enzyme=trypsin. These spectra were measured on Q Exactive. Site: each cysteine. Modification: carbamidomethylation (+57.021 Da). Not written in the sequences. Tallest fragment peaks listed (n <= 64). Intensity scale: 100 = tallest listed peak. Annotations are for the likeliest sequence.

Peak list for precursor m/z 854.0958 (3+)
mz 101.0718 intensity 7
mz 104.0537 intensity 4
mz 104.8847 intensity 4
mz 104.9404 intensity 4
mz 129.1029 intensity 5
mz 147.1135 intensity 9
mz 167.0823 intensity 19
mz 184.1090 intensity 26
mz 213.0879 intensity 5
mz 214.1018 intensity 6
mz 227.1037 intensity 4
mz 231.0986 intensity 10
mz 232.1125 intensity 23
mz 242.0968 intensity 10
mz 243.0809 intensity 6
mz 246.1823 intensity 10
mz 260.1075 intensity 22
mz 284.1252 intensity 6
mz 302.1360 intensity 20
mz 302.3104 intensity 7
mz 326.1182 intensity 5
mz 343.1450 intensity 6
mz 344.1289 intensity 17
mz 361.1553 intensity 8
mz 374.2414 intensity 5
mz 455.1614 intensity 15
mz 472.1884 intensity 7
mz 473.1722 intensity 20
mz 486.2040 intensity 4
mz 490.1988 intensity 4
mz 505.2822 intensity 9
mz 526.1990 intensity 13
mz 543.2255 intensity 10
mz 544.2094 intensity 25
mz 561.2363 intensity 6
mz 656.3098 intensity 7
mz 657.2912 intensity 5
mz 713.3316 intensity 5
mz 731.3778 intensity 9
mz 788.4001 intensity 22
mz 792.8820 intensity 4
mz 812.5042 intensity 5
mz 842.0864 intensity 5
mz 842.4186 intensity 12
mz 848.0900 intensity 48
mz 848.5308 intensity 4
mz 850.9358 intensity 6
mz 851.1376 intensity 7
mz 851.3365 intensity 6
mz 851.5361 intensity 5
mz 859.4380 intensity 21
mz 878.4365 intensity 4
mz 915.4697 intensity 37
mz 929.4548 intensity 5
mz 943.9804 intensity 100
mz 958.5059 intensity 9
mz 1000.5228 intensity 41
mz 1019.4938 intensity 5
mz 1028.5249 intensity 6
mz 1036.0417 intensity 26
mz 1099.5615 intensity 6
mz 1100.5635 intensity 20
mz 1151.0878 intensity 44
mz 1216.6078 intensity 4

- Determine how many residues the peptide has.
  24 residues long.

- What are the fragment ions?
  y1	147.1135
y2	246.1823
y3	374.2414
y4	505.2822
y6	731.3778
y7	788.4001
y8	859.4380
y9	958.5059
y17 2+	915.4697
y18 2+	943.9804
y19 2+	1000.5228
y20 2+	1036.0417
y21 2+	1100.5635
y22 2+	1151.0878
y23 2+	1216.6078
b2	260.1075
b3	361.1553
b4	490.1988
b5	561.2363
y1-H2O	129.1029
y8-NH3	842.4186
b2-H2O	242.0968
b2-NH3	243.0809
b3-H2O	343.1450
b3-NH3	344.1289
b4-H2O	472.1884
b4-NH3	473.1722
b5-H2O	543.2255
b5-NH3	544.2094
b6-H2O	656.3098
b6-NH3	657.2912
b7-H2O	713.3316
b15-H2O 2+	792.8820
b20-H2O 2+	1019.4938
a1	101.0718
a2	232.1125
precursor-H2O 3+	848.0900
int TE-H2O	213.0879
int PE	227.1037
int TE	231.0986
int GPE	284.1252
int TEA	302.1360
int PEMQ	486.2040
Imm-M	104.0537

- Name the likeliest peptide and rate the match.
  #1 QMTEALGPSTIRDMAVAGPEMQVK (confidence 0.99)

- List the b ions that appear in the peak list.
  b2, b3, b4 and b5.

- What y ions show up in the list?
  y1, y2, y3, y4, y6, y7, y8, y9, y17, y18, y19, y20, y21, y22 and y23.

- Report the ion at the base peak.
  The annotation at m/z 943.9804 is y18 2+, which stands for the last 18 residues (GPSTIRDMAVAGPEMQVK), charge 2+.